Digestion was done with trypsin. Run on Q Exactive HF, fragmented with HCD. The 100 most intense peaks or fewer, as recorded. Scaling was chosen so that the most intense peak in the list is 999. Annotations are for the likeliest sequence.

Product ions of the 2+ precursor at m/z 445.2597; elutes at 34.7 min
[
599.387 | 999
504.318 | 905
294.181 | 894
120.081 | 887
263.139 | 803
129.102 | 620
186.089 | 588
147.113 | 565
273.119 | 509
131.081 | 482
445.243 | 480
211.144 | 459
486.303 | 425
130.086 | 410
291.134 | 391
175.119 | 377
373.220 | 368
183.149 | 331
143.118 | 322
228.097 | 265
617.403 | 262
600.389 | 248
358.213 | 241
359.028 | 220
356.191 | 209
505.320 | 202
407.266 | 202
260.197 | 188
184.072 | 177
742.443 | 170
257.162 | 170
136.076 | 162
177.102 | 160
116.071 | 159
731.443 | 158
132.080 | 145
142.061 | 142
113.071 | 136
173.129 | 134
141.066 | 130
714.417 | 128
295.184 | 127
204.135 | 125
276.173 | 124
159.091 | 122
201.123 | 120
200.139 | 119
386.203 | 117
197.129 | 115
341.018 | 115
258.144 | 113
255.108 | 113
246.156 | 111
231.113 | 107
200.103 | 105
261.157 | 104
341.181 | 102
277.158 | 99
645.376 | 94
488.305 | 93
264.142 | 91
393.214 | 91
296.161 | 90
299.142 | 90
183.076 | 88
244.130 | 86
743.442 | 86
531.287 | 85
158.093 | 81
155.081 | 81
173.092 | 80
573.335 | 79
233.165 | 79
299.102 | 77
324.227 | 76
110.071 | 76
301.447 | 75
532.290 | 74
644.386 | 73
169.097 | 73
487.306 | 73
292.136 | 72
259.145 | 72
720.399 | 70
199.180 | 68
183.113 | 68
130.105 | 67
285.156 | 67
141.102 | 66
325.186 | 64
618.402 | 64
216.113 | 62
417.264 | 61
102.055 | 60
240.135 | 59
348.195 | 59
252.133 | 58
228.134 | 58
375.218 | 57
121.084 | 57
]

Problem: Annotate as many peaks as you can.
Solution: 147.113 (y(1)), 294.181 (y(2)), 407.266 (y(3)), 504.318 (y(4)), 617.403 (y(5)), 731.443 (y(6)), 273.119 (b(2)), 386.203 (b(3)), 129.102 (y(1)-H2O), 130.086 (y(1)-NH3), 277.158 (y(2)-NH3), 486.303 (y(4)-H2O), 714.417 (y(6)-NH3), 255.108 (b(2)-H2O), 131.081 (a(1)), 324.227 (internal-LPI), 325.186 (internal-NLP), 358.213 (internal-PIF), 120.081 (imm(F)), 121.084 (imm(F) isotope), 130.105 (y(1)-H2O isotope), 295.184 (y(2) isotope), 487.306 (y(4)-H2O isotope), 505.320 (y(4) isotope), 618.402 (y(5) isotope)

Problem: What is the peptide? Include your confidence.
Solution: (cam)-TNLPIFK
Conf.: 0.90